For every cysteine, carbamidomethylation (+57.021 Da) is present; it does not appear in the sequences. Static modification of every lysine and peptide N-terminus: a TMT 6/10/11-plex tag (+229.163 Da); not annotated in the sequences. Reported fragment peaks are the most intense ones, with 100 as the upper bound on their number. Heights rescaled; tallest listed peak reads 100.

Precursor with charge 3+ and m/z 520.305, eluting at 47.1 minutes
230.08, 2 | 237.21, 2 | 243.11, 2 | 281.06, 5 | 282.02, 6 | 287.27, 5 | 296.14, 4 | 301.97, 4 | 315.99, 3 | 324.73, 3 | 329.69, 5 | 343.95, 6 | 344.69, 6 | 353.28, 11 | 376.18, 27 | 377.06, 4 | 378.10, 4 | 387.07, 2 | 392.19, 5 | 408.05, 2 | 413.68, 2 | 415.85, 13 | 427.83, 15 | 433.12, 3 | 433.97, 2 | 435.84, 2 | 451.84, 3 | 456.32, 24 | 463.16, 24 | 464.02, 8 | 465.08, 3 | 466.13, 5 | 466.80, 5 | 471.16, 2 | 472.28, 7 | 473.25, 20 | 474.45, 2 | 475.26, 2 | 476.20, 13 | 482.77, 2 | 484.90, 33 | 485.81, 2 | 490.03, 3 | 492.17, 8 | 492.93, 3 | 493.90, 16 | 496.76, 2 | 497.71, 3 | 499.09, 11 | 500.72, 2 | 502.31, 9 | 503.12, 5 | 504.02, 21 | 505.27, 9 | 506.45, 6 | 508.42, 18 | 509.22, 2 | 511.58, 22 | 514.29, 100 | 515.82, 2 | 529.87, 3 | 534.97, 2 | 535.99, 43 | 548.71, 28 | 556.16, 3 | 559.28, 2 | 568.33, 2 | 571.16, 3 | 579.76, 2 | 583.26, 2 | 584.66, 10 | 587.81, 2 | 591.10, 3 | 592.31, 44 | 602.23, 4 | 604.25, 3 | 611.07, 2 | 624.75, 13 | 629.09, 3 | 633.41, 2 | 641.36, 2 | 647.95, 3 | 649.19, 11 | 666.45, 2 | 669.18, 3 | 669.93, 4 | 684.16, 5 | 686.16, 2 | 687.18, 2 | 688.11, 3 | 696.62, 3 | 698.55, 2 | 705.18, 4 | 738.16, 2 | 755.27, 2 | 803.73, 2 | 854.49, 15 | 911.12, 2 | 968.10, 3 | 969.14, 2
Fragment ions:
- 353.28: y5^2+
- 376.18: y1
- 427.83: b6^2+
- 456.32: b7^2+
- 463.16: y2
- 464.02: y2 isotope
- 484.90: b8^2+
- 514.29: parent-H2O^3+
- 548.71: b9^2+ or y9^2+
- 592.31: b10^2+ or y10^2+
- 854.49: b6
Peptide: FSPPPVGGQSK
Confidence: firm
Modifications: only the fixed ones; Theoretical neutral mass: 1557.8921 Da; Intensity explained: 42%; Observed mass: 1557.893 Da; Order taken from the database: F1-V6

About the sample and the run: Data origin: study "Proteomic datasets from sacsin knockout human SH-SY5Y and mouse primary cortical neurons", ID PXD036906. The sample originates from Mus musculus. Protease: trypsin. Precursor fragmentation: CID. Fragment masses are of low resolution, good to about 0.5 m/z.